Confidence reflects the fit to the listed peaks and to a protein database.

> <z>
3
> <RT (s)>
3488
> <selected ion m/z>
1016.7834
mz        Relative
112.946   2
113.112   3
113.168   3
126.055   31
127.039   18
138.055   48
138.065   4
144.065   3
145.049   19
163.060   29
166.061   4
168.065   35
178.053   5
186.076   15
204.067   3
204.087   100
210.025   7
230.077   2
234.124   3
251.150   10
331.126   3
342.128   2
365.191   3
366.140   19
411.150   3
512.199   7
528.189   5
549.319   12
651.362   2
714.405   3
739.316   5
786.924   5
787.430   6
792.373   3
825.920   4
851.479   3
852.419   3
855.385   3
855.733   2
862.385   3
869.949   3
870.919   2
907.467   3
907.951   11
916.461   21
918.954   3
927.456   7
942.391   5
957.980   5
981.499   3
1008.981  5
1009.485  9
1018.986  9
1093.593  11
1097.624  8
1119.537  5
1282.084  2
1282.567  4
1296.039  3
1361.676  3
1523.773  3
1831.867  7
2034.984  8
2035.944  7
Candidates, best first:
  IHNTGKTVEINLTNDY carrying about 1216 Da of N-glycan of unsettled composition | 90%
Neutral mass: 3047.328 Da
Labelled peaks:
411.150,y3
512.199,y4
739.316,y6
852.419,y7
251.150,b2
365.191,b3
651.362,b6
851.479,b8
1093.593,b10
825.920,b15²⁺
138.055,oxonium HexNAc fragment
144.065,oxonium HexNAc fragment
168.065,oxonium HexNAc-2H2O
186.076,oxonium HexNAc-H2O
204.087,oxonium HexNAc
366.140,oxonium HexHexNAc
528.189,oxonium Hex2HexNAc
916.461,Y0²⁺
1119.537,Y2²⁺
2034.984,Y1
230.077,int ND
331.126,int TND

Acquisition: The sample material stems from Homo sapiens. Recorded for this sample: material: prefrontal cortex, sarkosyl-insoluble filament extract; clinical group: FTLD-TDP type C; extract: sarkosyl-insoluble, chymotrypsin digest; fraction: 2. The protease here was chymotrypsin. Measured on Q Exactive Plus (HCD).